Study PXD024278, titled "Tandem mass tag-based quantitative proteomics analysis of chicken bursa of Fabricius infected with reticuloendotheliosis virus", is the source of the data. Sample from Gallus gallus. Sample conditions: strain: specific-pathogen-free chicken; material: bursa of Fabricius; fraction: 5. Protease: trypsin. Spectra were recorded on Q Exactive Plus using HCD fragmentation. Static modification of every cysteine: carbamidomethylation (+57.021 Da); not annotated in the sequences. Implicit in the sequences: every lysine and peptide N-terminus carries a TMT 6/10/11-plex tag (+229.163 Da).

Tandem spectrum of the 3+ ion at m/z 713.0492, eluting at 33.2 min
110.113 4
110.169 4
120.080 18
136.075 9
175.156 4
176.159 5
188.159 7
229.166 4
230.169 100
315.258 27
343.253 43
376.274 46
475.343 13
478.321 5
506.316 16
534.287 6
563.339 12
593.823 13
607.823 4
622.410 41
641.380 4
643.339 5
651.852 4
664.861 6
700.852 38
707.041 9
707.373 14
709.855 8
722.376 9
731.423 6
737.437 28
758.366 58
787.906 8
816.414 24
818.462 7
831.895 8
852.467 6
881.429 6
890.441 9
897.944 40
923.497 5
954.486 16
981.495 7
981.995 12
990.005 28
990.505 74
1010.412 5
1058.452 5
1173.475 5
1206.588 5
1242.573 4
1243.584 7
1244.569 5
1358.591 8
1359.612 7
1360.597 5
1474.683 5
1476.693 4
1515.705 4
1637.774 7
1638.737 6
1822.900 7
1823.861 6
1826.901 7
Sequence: unknown
Neutral mass: 2136.126 Da